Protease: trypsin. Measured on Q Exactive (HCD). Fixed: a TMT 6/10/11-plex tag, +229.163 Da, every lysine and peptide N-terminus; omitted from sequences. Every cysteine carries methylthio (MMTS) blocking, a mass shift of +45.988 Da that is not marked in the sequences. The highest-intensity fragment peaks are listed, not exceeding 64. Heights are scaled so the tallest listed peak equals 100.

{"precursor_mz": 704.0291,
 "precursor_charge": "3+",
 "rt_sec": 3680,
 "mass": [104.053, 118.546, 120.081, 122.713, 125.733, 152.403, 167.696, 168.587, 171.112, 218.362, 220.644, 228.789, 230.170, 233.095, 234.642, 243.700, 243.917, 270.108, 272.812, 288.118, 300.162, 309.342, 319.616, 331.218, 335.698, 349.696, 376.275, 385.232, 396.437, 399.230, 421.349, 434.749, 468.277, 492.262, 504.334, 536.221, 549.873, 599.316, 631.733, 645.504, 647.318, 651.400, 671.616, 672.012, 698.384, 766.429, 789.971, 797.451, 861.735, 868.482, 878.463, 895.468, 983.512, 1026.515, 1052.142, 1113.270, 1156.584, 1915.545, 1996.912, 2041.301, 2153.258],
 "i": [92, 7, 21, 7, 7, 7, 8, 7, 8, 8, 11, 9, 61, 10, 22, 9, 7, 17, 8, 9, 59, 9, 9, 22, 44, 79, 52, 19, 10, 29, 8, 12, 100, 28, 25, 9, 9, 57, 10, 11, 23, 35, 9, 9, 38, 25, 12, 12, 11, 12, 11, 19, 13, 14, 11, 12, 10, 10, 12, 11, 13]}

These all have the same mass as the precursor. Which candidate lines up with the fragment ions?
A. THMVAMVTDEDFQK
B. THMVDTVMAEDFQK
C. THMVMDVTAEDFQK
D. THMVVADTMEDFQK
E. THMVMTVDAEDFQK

Choose D, THMVVADTMEDFQK.

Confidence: 99%
Marked peaks:
y1	376.275
y2	504.334
y3	651.400
y4	766.429
y5	895.468
y6	1026.515
b1	331.218
b2	468.277
b2++	234.642
b3	599.316
b3++	300.162
b4	698.384
b4++	349.696
b5	797.451
b5++	399.230
b6	868.482
b6++	434.749
b7	983.512
b7++	492.262
int. VA	171.112
int. TM	233.095
int. ADT-H2O	270.108
int. ADT	288.118
imm M	104.053
imm F	120.081
cleaved tag	230.170